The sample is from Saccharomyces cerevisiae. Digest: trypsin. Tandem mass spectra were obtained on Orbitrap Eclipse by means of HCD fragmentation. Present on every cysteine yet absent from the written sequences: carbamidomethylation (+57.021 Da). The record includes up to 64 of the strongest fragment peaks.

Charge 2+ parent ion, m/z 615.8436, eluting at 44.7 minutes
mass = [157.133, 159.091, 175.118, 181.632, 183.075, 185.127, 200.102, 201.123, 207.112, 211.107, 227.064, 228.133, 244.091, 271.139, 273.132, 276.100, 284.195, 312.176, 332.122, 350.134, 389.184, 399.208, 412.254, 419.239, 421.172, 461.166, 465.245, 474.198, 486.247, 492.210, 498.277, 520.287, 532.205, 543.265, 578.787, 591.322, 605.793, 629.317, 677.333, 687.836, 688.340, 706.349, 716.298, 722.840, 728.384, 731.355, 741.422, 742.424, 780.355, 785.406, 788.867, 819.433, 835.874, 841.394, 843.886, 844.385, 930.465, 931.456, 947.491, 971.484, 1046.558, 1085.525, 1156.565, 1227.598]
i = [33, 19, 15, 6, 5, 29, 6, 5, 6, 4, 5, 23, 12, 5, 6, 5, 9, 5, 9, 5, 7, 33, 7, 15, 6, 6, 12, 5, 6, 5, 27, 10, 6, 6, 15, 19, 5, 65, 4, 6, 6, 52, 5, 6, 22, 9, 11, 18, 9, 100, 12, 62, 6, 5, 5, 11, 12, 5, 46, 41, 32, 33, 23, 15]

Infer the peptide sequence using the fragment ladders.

The precursor ion (m/z 615.8436, charge 2+) has a neutral mass of 1229.673 Da.

y ions, from the C-terminus, starting at water plus a proton (19.018):
y1 175.118: +156.100 = R
y3 419.239: +244.121 = perhaps F + P, or L/I + M (order unknown)
y4 520.287: +101.048 = T
y5 591.322: +71.035 = A
y6 706.349: +115.027 = D
y7 819.433: +113.084 = L/I
y8 947.491: +128.058 = Q
y9 1046.558: +99.067 = V
End of the y ladder to MH+: 184.12 = perhaps A + L/I (order unknown)

Beginning at a proton (1.007), read the b ions from the N-terminus:
b2 185.127: +184.120 = perhaps A + L/I (order unknown)
b3 284.195: +99.068 = V
b4 412.254: +128.059 = Q

What the steps support is [184.120]VQLDAT[244.121]R; they leave the rest open. L stands for leucine or isoleucine, which have the same mass.

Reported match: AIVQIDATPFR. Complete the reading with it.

184.120 = AI (calculated 184.121)
244.121 = PF (calculated 244.121)
Calculated mass 1229.677 Da; observed 1229.673 Da.

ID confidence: 99%
Peaks accounted for: 175.118 [y1], 419.239 [y3], 520.287 [y4], 591.322 [y5], 706.349 [y6], 819.433 [y7], 947.491 [y8], 1046.558 [y9], 185.127 [b2], 284.195 [b3], 412.254 [b4], 688.340 [y6-18], 930.465 [y8-17], 465.245 [y8-18(2+)], 157.133 [a2]